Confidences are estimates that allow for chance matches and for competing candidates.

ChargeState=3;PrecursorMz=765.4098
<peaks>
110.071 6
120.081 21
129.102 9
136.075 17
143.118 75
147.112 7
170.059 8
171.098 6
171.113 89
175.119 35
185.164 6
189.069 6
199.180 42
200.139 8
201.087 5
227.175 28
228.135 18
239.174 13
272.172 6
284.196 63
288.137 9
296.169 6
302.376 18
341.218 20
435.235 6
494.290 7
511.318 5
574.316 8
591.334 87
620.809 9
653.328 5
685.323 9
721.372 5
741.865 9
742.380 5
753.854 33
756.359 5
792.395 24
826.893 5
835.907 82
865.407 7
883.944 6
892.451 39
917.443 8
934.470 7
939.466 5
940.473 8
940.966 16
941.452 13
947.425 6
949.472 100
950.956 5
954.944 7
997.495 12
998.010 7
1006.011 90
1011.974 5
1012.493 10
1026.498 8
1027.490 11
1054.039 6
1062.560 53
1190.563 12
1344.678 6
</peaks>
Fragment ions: 175.119 is y1; 494.290 is y3; 591.334 is y4; 296.169 is y4^2; 620.809 is y10^2; 685.323 is y11^2; 741.865 is y12^2; 792.395 is y13^2; 835.907 is y14^2; 892.451 is y15^2; 949.472 is y16^2; 1006.011 is y17^2; 1062.560 is y18^2; 171.113 is b2; 284.196 is b3; 511.318 is b5; 574.316 is y4-NH3; 947.425 is y8-NH3; 826.893 is y14-H2O^2; 883.944 is y15-NH3^2; 940.473 is y16-H2O^2; 940.966 is y16-NH3^2; 997.495 is y17-NH3^2; 1054.039 is y18-NH3^2; 143.118 is a2; 199.180 is int(LL-CO); 200.139 is int(LN-CO); 227.175 is int(LL); 228.135 is int(LN); 341.218 is int(LLN); 136.075 is imm(Y); 941.452 is y16-NH3^2 iso1; 998.010 is y17-NH3^2 iso1
Interpretation: AVLLNLSTIELYGSNDPYRR
Confidence in the match: high, 99%
Other contenders: none close
Share of listed intensity explained: 79%; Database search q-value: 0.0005; Residues whose order the peaks leave open: A1-V2, L11-D16, Y18-R19

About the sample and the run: Species in the dataset: Mus musculus and Rattus norvegicus. Experimental condition: material: brain membrane fraction; treatment: none (input membranes); method: Q Exactive HF-X, HCD top25. Proteins were cut into peptides with trypsin. Fragmentation was carried out by HCD.